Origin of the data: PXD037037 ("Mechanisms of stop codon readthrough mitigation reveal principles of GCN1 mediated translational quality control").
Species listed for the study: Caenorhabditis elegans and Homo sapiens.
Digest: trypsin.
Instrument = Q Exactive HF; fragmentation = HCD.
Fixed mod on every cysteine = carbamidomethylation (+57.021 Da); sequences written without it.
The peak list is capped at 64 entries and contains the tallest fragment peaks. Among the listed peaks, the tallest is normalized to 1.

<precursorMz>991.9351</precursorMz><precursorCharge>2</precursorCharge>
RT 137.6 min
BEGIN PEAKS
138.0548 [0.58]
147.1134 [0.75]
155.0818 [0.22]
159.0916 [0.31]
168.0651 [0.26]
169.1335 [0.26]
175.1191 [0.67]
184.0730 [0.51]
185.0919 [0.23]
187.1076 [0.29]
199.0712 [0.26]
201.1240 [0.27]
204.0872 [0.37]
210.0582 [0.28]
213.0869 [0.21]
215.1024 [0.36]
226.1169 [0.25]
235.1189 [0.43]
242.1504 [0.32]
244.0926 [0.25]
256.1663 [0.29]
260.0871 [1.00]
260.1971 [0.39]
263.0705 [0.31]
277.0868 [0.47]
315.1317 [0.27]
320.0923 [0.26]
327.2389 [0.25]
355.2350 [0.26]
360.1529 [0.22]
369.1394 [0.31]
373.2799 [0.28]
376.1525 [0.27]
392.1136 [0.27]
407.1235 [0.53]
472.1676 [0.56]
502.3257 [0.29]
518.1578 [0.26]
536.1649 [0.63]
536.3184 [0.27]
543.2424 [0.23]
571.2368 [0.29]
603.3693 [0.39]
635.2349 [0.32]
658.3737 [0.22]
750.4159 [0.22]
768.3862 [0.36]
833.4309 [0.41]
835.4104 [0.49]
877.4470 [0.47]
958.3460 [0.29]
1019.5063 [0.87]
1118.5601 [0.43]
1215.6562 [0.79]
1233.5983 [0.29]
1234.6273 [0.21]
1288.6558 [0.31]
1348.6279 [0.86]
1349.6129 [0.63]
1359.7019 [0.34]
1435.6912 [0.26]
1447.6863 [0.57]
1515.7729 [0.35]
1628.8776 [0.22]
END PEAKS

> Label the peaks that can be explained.
147.1134: y1 +K, 260.1971: y2 +I, 373.2799: y3 +L, 502.3257: y4 +E, 603.3693: y5 +T, 833.4309: y7 +DD, 1019.5063: y8 +W, 1118.5601: y9 +V, 1233.5983: y10 +D, 1348.6279: y11 +D, 1447.6863: y12 +V, 260.0871: b3 +SGD, 407.1235: b4 +M[Oxidation], 536.1649: b5 +E, 635.2349: b6 +V, 472.1676: b5-CH4SO, 518.1578: b5-H2O, 571.2368: b6-CH4SO, 320.0923: internal-GDM[Oxidation], 376.1525: internal-M[Oxidation]EV, 392.1136: internal-DM[Oxidation]E, 159.0916: imm. W

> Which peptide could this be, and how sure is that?
1. SGDM[Oxidation]EVDDVWDDTELIK, 99%

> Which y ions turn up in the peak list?
y1, y2, y3, y4, y5, y7, y8, y9, y10, y11 and y12.

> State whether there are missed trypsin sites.
Missed sites: 0.

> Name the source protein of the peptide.
Survival motor neuron protein (smn-1, G5EC16, Caenorhabditis elegans), residues 8 to 24.